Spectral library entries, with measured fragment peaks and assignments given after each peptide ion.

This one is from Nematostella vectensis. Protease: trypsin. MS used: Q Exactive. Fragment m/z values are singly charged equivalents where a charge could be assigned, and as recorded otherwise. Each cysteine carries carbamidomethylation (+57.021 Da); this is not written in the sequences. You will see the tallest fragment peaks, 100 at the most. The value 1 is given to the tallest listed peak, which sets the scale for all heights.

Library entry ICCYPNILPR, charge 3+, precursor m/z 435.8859
101.07: 0.08, 102.06: 0.06, 104.05: 0.37, 110.07: 0.48, 112.09: 0.05 <R-NH3 immonium>, 115.09: 0.09, 116.07: 0.07, 120.08: 0.85
129.10: 0.32, 130.07: 0.06, 130.09: 0.12, 131.12: 0.06, 132.08: 0.06, 132.10: 0.11, 133.03: 0.10, 133.04: 0.09 <C(cam) immonium>
136.08: 0.40 <Y immonium>, 141.07: 0.10, 141.10: 0.07, 143.12: 0.09, 147.11: 0.23, 150.06: 0.37, 157.10: 0.06, 157.13: 0.06
158.09: 0.10 <y1-NH3>, 159.08: 0.11, 159.09: 0.16, 167.08: 0.10, 169.10: 0.05, 171.15: 1.00, 173.13: 0.12, 175.09: 0.05
175.12: 0.51 <y1>, 177.10: 0.07, 183.15: 0.05, 185.16: 0.08, 187.07: 0.07, 197.13: 0.05, 199.11: 0.06, 199.14: 0.35
199.18: 0.08, 200.14: 0.09, 201.12: 0.13, 205.10: 0.06, 207.11: 0.20, 212.10: 0.14, 215.11: 0.13, 215.14: 0.11
228.13: 0.07, 230.11: 0.05, 237.13: 0.05, 242.15: 0.05, 243.13: 0.05, 255.15: 0.21 <y2-NH3>, 260.20: 0.09, 263.14: 0.09
269.16: 0.07, 272.17: 0.87 <y2>, 274.12: 0.18 <b2>, 280.16: 0.25, 284.17: 0.07, 296.11: 0.07, 300.17: 0.10, 301.13: 0.08
343.14: 0.29, 357.21: 0.05, 374.24: 0.20, 385.26: 0.43 <y3>, 401.19: 0.12, 414.21: 0.27, 419.20: 0.13, 423.20: 0.05
434.15: 0.30 <b3>, 474.28: 0.12, 478.20: 0.09, 484.13: 0.06 <internal CCY>, 492.22: 0.10, 498.34: 0.21 <y4>, 506.21: 0.23, 510.23: 0.08
513.28: 0.08, 529.31: 0.06, 537.30: 0.05, 545.30: 0.06, 560.32: 0.33, 563.29: 0.05, 569.22: 0.14 <a4>, 581.31: 0.07
591.29: 0.23, 597.22: 0.17 <b4>, 602.34: 0.16, 609.30: 0.25, 612.38: 0.15 <y5>, 623.35: 0.12, 673.40: 0.89, 692.41: 0.05 <y6-NH3>
709.43: 0.05 <y6>, 722.38: 0.08, 772.46: 0.42, 1193.62: 0.07
ID confidence: 99%

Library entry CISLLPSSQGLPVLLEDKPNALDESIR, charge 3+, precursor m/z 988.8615
233.13: 0.02, 246.13: 0.09 <a2>, 258.15: 0.01, 274.12: 0.07 <b2>, 276.16: 0.02, 296.20: 0.02, 340.13: 0.01, 343.14: 0.09 <b3-H2O>
361.15: 0.07 <b3>, 382.21: 0.02, 383.23: 0.02, 407.20: 0.07, 428.22: 0.01, 446.25: 0.02 <a4>, 456.23: 0.14 <b4-H2O>, 474.24: 0.07 <b4>
504.28: 0.04 <y4>, 506.27: 0.03, 542.30: 0.04, 552.28: 0.02, 559.33: 0.05 <a5>, 570.29: 0.05 <internal PSSQGL>, 587.32: 0.03 <b5>, 653.33: 0.03
783.38: 0.01, 942.41: 0.02, 943.41: 0.04, 950.33: 0.01, 950.94: 0.01, 992.58: 0.01, 1014.52: 0.08 <y9>, 1055.49: 0.06
1065.53: 0.01, 1097.59: 0.02 <y20^2>, 1126.52: 0.07, 1128.54: 0.02, 1136.57: 0.01, 1142.62: 0.08 <y10>, 1179.65: 0.01, 1180.63: 0.03 <y22-H2O^2>
1225.64: 0.02, 1236.66: 0.03, 1246.18: 0.03 <y23^2>, 1246.67: 0.05, 1247.15: 0.03, 1257.65: 0.03 <y11>, 1267.60: 0.02, 1286.57: 0.02
1287.55: 0.07, 1303.22: 0.01, 1346.24: 0.04 <y25^2>, 1386.70: 0.03 <y12>, 1499.78: 0.04 <y13>, 1546.68: 0.04, 1547.67: 0.08, 1604.69: 0.02
1612.86: 0.02 <y14>, 1661.72: 0.01, 1719.77: 0.02, 1808.97: 0.19 <y16>, 1821.81: 0.01, 1979.06: 0.05 <y18>, 2361.25: 0.05 <y22-NH3>, 2378.25: 1.00 <y22>
2962.56: 0.21
ID confidence: 99%